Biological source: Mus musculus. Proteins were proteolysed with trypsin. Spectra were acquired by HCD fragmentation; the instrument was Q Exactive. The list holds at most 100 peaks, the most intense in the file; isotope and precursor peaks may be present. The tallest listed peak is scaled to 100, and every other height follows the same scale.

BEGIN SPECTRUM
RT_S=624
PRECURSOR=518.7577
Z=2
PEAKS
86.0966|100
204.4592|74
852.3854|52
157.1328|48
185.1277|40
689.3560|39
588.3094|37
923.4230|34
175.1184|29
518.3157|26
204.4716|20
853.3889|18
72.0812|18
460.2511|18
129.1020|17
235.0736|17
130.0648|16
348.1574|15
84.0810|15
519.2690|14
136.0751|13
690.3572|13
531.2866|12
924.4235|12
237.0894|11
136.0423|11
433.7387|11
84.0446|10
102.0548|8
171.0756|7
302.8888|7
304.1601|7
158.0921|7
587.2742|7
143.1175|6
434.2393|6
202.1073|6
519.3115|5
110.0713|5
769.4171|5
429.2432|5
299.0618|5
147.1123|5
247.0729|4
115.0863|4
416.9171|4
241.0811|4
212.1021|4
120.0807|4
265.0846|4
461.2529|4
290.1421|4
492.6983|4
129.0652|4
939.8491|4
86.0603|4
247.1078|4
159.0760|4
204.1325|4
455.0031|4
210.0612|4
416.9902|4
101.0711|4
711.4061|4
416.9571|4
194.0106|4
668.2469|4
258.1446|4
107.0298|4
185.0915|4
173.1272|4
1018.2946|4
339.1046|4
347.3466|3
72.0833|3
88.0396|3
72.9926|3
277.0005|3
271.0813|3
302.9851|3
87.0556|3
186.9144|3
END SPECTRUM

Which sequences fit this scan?
#1 LAM(diox)TGAGIDR, 0.90

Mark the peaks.
y1 at 175.12, y2 at 290.14, y4 at 460.25, y5 at 531.29, y6 at 588.31, y7 at 689.36, y8 at 852.39, y9 at 923.42, b2 at 185.13, b3 at 348.16, y1-17 at 158.09, a2 at 157.13, int. GA-28 at 101.07, int. GA at 129.07, int. TG at 159.08, int. AM(diox) at 235.07, int. M(diox)T-28 at 237.09, int. M(diox)T-18 at 247.07, int. M(diox)T at 265.08, L/I immonium at 86.10, D immonium at 88.04, y4 M+1 at 461.25, y7 M+1 at 690.36, y8 M+1 at 853.39, y9 M+1 at 924.42